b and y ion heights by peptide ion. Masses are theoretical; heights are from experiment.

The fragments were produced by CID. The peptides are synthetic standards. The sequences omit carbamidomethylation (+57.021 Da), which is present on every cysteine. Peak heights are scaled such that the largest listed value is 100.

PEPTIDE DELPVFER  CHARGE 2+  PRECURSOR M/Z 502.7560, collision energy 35
175.119	1	y1
245.077	38	b2
304.162	1	y2
324.179	8	y5²⁺
358.161	40	b3
380.721	12	y6²⁺
445.243	1	y7²⁺
451.230	3	y3
455.214	1	b4
550.298	1	y4
554.282	2	b5
647.351	100	y5
701.350	1	b6
760.435	18	y6
830.393	1	b7
889.478	1	y7

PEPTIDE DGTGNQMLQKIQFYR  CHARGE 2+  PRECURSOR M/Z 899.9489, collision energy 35
274.103	1	b3
331.125	1	b4
338.182	3	y2
445.168	1	b5
485.251	9	y3
537.256	1	b10²⁺
548.319	1	y8²⁺
573.226	1	b6
613.309	22	y4
657.827	1	b12²⁺
677.869	4	y10²⁺
704.267	2	b7
726.393	20	y5
731.361	1	b13²⁺
734.890	4	y11²⁺
763.401	5	y12²⁺
812.893	2	b14²⁺
813.925	3	y13²⁺
817.351	3	b8
842.435	100	y14²⁺
854.488	16	y6
945.409	2	b9
982.547	16	y7
1073.504	2	b10
1095.631	16	y8
1186.589	9	b11
1226.671	10	y9
1314.647	7	b12
1354.730	3	y10
1461.715	2	b13
1468.773	1	y11
1525.794	1	y12
1624.779	2	b14
1626.842	1	y13
1683.864	1	y14

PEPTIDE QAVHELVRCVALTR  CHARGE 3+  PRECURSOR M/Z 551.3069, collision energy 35
175.119	13	y1
195.129	1	y3²⁺
200.103	3	b2
276.167	6	y2
280.182	2	y5²⁺
283.140	1	b5²⁺
299.171	5	b3
360.197	2	y6²⁺
389.216	10	b7²⁺
389.251	10	y3
436.230	10	b4
438.248	29	y7²⁺
460.288	26	y4
467.267	3	b8²⁺
487.782	28	y8²⁺
544.324	83	y9²⁺
547.282	8	b9²⁺
559.356	6	y5
565.273	1	b5
596.816	4	b10²⁺
608.845	83	y10²⁺
632.335	8	b11²⁺
677.375	78	y11²⁺
678.357	13	b6
688.877	13	b12²⁺
719.387	13	y6
726.909	100	y12²⁺
739.401	15	b13²⁺
762.427	11	y13²⁺
777.425	6	b7
875.488	10	y7
933.526	1	b8
974.556	7	y8
1087.641	1	y9
1263.663	1	b11

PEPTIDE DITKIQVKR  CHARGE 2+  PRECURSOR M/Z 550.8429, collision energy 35
175.119	19	y1
229.118	7	b2
265.674	1	y4²⁺
286.176	2	b5²⁺
303.214	7	y2
322.216	4	y5²⁺
330.166	9	b3
350.205	1	b6²⁺
386.264	20	y6²⁺
399.740	1	b7²⁺
402.282	15	y3
436.787	100	y7²⁺
458.261	8	b4
463.787	2	b8²⁺
493.329	41	y8²⁺
530.341	56	y4
571.345	13	b5
643.425	84	y5
699.404	6	b6
771.520	21	y6
798.472	9	b7
872.568	24	y7
926.567	11	b8
985.652	1	y8

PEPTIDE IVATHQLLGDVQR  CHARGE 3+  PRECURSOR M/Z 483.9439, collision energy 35
201.627	1	y3²⁺
261.655	1	b5²⁺
287.651	3	y5²⁺
382.227	24	b7²⁺
385.245	3	b4
400.735	2	y7²⁺
438.769	32	b8²⁺
464.764	2	y8²⁺
467.279	5	b9²⁺
522.303	4	b5
524.793	9	b10²⁺
533.294	23	y9²⁺
583.817	21	y10²⁺
638.356	3	b12²⁺
650.362	11	b6
668.870	100	y12²⁺
687.378	50	y6
763.446	54	b7
800.462	10	y7
876.530	6	b8
928.521	5	y8
933.552	1	b9
1048.579	1	b10
1065.580	1	y9
1147.647	1	b11
1166.628	1	y10

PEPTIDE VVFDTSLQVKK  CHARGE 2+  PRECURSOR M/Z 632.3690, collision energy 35
199.144	6	b2
275.208	3	y2
308.213	1	y5²⁺
346.213	2	b3
351.729	1	y6²⁺
374.276	3	y3
402.253	6	y7²⁺
459.766	3	y8²⁺
461.239	4	b4
502.335	5	y4
533.301	100	y9²⁺
559.316	1	b10²⁺
562.287	2	b5
582.835	19	y10²⁺
615.419	6	y5
649.319	1	b6
702.451	11	y6
762.403	1	b7
803.499	20	y7
890.462	4	b8
918.525	18	y8
989.530	5	b9
1065.594	45	y9
1117.625	1	b10
1164.662	1	y10

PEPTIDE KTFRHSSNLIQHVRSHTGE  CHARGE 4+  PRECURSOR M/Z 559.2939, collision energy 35
189.113	1	b3²⁺
205.082	2	y2
222.098	1	y4²⁺
224.131	1	b5³⁺
229.445	1	y6³⁺
230.150	1	b2
253.142	1	b6³⁺
262.468	1	y7³⁺
267.163	1	b4²⁺
282.152	1	b7³⁺
306.130	5	y3
308.155	1	y8³⁺
320.167	1	b8³⁺
335.693	1	b5²⁺
343.664	1	y6²⁺
350.841	1	y9³⁺
357.861	1	b9³⁺
377.218	1	b3
379.209	1	b6²⁺
388.535	1	y10³⁺
393.199	1	y7²⁺
422.725	1	b7²⁺
426.230	1	y11³⁺
438.242	1	b11³⁺
443.188	2	y4
461.728	5	y8²⁺
479.746	2	b8²⁺
483.928	5	b12³⁺
493.255	4	y13³⁺
516.951	7	b13³⁺
525.757	3	y9²⁺
530.221	4	y5
533.319	2	b4
536.288	7	b9²⁺
567.952	2	y15³⁺
568.985	1	b14³⁺
582.299	4	y10²⁺
592.830	5	b10²⁺
597.996	2	b15³⁺
619.986	3	y16³⁺
638.841	10	y11²⁺
656.860	10	b11²⁺
669.009	11	y17³⁺
677.365	4	b17³⁺
686.322	9	y6
695.863	3	y12²⁺
702.691	100	y18³⁺
725.389	3	b12²⁺
739.379	5	y13²⁺
757.410	2	b6
774.923	4	b13²⁺
782.895	4	y14²⁺
785.390	3	y7
844.442	1	b7
851.424	1	y15²⁺
852.974	1	b14²⁺
896.490	1	b15²⁺
922.449	3	y8
929.475	1	y16²⁺
958.485	1	b8
965.019	1	b16²⁺
1003.009	1	y17²⁺
1015.543	1	b17²⁺
1050.508	2	y9
1053.533	1	y18²⁺
1071.569	1	b9
1163.592	1	y10
1184.653	1	b10
1312.712	1	b11
1477.751	1	y13
1564.783	1	y14